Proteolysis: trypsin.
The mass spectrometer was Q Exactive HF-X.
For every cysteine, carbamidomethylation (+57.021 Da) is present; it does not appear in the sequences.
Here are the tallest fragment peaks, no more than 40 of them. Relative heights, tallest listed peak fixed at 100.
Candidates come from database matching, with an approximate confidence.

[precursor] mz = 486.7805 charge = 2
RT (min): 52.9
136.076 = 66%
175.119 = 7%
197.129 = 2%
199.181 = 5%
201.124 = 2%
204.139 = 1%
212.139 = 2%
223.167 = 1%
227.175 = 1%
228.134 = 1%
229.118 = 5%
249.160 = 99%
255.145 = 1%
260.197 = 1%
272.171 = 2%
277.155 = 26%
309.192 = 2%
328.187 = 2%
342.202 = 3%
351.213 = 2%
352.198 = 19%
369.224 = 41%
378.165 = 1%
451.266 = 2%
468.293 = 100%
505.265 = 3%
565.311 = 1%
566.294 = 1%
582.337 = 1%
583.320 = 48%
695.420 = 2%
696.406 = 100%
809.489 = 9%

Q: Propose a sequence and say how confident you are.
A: YIIDVPPR
Confidence: 99%
Other contenders: none

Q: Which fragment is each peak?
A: 136.076 -> imm Y, 175.119 -> y1, 197.129 -> internal-VP, 199.181 -> internal-II-CO, 201.124 -> internal-ID-CO, 227.175 -> internal-II, 229.118 -> internal-ID, 249.160 -> a2, 255.145 -> y2-NH3, 272.171 -> y2, 277.155 -> b2, 328.187 -> internal-IDV, 342.202 -> internal-IID, 351.213 -> y3-H2O, 352.198 -> y3-NH3, 369.224 -> y3, 451.266 -> y4-NH3, 468.293 -> y4, 505.265 -> b4, 565.311 -> y5-H2O, 566.294 -> y5-NH3, 583.320 -> y5, 696.406 -> y6, 809.489 -> y7

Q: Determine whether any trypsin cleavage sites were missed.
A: None were missed.

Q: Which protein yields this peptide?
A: Secapin-2 (I1VC85), residues 53 to 60; the same sequence is also encoded elsewhere (other genes: 2).

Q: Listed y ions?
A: y1, y2, y3, y4, y5, y6 and y7.